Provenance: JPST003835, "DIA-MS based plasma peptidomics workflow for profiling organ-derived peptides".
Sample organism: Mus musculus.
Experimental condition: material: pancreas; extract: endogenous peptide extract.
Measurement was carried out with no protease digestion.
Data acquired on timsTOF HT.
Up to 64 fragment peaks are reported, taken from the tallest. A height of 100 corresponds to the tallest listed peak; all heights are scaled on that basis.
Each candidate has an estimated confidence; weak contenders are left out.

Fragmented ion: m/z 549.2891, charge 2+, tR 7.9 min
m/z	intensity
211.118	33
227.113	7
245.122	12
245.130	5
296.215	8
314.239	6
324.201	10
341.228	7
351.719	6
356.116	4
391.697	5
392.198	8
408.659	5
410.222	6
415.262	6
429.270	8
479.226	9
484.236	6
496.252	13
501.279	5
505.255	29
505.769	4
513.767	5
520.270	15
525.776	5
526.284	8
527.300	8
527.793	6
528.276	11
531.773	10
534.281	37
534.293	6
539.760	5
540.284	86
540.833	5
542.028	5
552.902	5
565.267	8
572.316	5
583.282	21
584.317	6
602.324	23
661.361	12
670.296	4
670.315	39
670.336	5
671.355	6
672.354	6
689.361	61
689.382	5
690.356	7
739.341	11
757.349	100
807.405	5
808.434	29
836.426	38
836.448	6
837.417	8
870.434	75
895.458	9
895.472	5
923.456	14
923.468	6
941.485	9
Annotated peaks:
* 211.118 = b2-NH3
* 245.122 = y2-NH3
* 324.201 = b3-NH3
* 341.228 = b3
* 392.198 = y3-NH3
* 479.226 = y4-NH3
* 496.252 = y4
* 505.255 = y9-NH3(2+)
* 513.767 = y9(2+)
* 540.284 = prec-H2O(2+)
* 565.267 = y5-H2O
* 583.282 = y5
* 584.317 = b6-H2O
* 602.324 = b6
* 661.361 = a7
* 670.315 = y6
* 671.355 = b7-H2O
* 689.361 = b7
* 739.341 = y7-H2O
* 757.349 = y7
* 808.434 = a8
* 836.426 = b8
* 870.434 = y8
* 895.458 = a9
* 923.456 = b9
Proposed peptide: ARISSSSFSR
Probability: 99%
PTMs: none
Molecular formula: C45H76N16O16
Monoisotopic mass: 1096.5625 Da
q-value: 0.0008
Protein's organism: Mus musculus
Precursor neutral mass: 1096.564 Da